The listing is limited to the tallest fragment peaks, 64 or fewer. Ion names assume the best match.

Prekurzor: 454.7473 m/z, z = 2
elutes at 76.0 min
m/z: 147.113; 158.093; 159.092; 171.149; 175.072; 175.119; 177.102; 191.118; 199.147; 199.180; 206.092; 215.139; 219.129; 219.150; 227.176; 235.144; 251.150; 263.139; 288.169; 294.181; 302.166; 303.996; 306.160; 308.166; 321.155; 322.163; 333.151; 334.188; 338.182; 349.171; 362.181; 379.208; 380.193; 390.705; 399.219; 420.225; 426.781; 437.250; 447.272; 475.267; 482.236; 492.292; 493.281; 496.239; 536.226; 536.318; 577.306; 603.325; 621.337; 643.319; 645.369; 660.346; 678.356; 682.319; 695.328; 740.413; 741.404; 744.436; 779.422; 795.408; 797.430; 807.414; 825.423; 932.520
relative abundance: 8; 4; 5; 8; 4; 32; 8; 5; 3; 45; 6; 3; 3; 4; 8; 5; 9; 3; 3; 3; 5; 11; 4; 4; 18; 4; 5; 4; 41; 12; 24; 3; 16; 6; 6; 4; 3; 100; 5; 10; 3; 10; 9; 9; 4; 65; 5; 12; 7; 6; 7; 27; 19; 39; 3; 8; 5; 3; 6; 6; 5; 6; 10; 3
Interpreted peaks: 147.113 = y1 +K | 349.171 = y3 +SD | 496.239 = y4 +F | 682.319 = y5 +W | 795.408 = y6 +I | 227.176 = b2 +LI | 333.151 = y5-17^2 | 199.180 = a2 | 159.092 = Imm-W
Likeliest peptide: LIWFSDK
Certainty: very high
Modified residues: none | Mass error: -0.3 ppm | Backbone bonds with an ion: 5 of 6 | From protein: Probable E3 ubiquitin-protein ligase HERC4 (HERC4, A0A3Q1LS42) | Residues: 805-811 | Species: Bos taurus | Order not shown by the fragments: S5-D6
Probable co-eluting peptide: ELHLQGFVVYR, 3+, precursor 454.25. Ions: 175.119 = y1 | 338.182 = y2 | 380.193 = b3 | 437.250 = y3 | 536.318 = y4 | 621.337 = b5 | 678.356 = b6 | 740.413 = y6 | 825.423 = b7

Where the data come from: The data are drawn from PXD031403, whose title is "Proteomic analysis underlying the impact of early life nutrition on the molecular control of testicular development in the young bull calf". The sample was obtained from Bos taurus. Sample details: material: testes parenchyma. Proteolysis was carried out with trypsin. MS/MS on Q Exactive, fragmentation by HCD.